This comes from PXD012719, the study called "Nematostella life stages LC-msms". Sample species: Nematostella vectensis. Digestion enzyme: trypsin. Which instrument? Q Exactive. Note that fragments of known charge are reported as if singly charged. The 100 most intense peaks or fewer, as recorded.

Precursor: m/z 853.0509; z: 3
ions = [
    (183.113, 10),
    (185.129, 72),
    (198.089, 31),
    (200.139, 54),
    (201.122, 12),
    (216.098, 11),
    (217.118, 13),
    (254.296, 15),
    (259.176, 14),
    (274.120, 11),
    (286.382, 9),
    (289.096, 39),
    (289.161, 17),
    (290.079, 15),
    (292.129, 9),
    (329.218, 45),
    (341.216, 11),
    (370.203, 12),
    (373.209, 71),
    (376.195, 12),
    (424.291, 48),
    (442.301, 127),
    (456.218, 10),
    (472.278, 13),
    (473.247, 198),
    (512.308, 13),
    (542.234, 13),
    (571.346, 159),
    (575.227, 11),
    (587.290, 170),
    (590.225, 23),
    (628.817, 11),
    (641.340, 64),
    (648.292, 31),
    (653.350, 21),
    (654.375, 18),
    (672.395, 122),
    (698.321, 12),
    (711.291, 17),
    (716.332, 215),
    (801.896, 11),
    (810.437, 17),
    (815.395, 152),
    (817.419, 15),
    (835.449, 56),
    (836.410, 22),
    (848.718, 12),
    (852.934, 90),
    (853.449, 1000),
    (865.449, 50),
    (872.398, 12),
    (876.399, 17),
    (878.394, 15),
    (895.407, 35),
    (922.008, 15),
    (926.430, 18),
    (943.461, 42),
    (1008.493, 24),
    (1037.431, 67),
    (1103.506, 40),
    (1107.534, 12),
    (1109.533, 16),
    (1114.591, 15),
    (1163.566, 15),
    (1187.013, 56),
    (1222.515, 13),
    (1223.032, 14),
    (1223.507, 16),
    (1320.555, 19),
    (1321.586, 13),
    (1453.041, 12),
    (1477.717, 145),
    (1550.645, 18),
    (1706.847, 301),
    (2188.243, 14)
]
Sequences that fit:
#1 LAGQC(cam)EVHITESEC(cam)QVENPSNR 99%
Molecular formula: C102H165N33O40S2
Calculated mass: 2556.1333 Da
Precursor mass error: -0.9 ppm
Explained intensity: 27%
Cleavages seen: 14 of 21
Species: Nematostella vectensis
Annotated peaks: 185.129: b2, 289.161: y2, 370.203: b4, 376.195: y3, 456.218: y4-NH3, 473.247: y4, 587.290: y5, 698.321: y6-H2O, 716.332: y6, 815.395: y7, 878.394: b8-NH3, 895.407: b8, 926.430: y8-NH3, 943.461: y8, 1008.493: b9, 1103.506: y9, 1109.533: b10, 1187.013: y20^2, 1222.515: y21^2